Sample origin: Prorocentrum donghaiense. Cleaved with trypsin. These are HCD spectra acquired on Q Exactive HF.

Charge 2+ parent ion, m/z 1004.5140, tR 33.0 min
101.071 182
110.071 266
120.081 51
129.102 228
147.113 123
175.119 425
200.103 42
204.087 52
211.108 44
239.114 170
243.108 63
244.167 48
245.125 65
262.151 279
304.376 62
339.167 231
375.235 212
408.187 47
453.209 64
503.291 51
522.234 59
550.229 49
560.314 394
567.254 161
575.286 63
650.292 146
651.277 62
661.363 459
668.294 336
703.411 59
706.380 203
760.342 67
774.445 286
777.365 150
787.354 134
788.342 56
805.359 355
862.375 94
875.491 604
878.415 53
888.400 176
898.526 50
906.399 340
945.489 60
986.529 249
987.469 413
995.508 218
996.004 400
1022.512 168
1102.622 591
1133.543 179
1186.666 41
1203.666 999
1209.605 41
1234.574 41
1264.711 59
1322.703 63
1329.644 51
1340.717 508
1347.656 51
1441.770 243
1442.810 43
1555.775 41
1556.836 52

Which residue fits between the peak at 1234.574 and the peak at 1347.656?
Gap 113.082: leucine or isoleucine (L/I), residue mass 113.084.

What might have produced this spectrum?
(pyro)-QVQNNTHTVQTLTGQISR (prob. 0.99)

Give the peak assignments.
101.071 = imm. Q, 110.071 = imm. H, 175.119 = y(1), 211.108 = b(2), 239.114 = int TH, 243.108 = int QN, 245.125 = y(2)-NH3, 262.151 = y(2), 339.167 = b(3), 375.235 = y(3), 453.209 = b(4), 503.291 = y(4), 550.229 = b(5)-NH3, 560.314 = y(5), 567.254 = b(5), 650.292 = b(6)-H2O, 651.277 = b(6)-NH3, 661.363 = y(6), 668.294 = b(6), 774.445 = y(7), 777.365 = a(7), 787.354 = b(7)-H2O, 788.342 = b(7)-NH3, 805.359 = b(7), 875.491 = y(8), 878.415 = a(8), 888.400 = b(8)-H2O, 906.399 = b(8), 986.529 = y(9)-NH3, 987.469 = b(9)-H2O, 995.508 = precursor-H2O²⁺, 996.004 = precursor-NH3²⁺, 1102.622 = y(10), 1133.543 = b(10), 1203.666 = y(11), 1234.574 = b(11), 1322.703 = y(12)-H2O, 1329.644 = b(12)-H2O, 1340.717 = y(12), 1347.656 = b(12), 1441.770 = y(13)

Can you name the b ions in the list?
b2, b3, b4, b5, b6, b7, b8, b10, b11 and b12.